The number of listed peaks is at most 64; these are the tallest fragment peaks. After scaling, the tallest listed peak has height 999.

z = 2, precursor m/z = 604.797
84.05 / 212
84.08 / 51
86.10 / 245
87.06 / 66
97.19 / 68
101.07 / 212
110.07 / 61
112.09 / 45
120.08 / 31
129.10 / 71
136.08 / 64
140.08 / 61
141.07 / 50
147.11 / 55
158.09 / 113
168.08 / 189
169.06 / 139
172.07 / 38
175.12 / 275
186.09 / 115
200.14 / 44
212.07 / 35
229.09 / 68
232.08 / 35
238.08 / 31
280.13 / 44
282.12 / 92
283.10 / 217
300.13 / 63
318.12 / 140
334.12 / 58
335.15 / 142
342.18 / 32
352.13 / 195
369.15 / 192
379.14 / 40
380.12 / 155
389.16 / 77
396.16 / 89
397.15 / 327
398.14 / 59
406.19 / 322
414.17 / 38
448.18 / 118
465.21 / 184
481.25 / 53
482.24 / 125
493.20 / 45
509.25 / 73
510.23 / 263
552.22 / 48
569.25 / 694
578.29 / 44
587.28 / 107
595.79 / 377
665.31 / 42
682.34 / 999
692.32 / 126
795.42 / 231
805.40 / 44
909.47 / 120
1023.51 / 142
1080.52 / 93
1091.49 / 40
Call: QGNNILYAC[Carbamidomethyl]R 99%
Modifications: carbamidomethylation on C9
Chemical formula: C50H81N17O16S
Theoretical neutral mass: 1207.5768 Da
Matched intensity: 75%
Backbone bonds with an ion: 9 of 9
Ions assigned:
  682.34 y5
  569.25 y4
  595.79 prec-H2O++
  397.15 b4-NH3
  406.19 y3
  175.12 y1
  510.23 b5-NH3
  86.10 imm L/I
  795.42 y6
  283.10 b3-NH3
  84.05 imm Q-NH3
  101.07 a1
  168.08 b2-H2O
  1023.51 y8
  335.15 y2
  318.12 y2-NH3
  169.06 b2-NH3
  909.47 y7
  186.09 b2
  158.09 a2
  1080.52 y9
  282.12 b3-H2O
  396.16 b4-H2O
  389.16 y3-NH3
  509.25 b5-H2O
  229.09 int. NN
  87.06 imm N
  136.08 imm Y
  300.13 b3
  552.22 y4-NH3
  112.09 imm R-NH3
  665.31 y5-NH3
  172.07 int. GN
  414.17 b4
  232.08 int. AC[Carbamidomethyl]
  342.18 int. NNI

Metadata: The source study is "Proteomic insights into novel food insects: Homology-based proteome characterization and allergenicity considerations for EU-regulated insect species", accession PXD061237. Sample details: material: dried whole insect powder. Enzymatic digestion was performed using trypsin. The mass spectrometer was Q Exactive HF.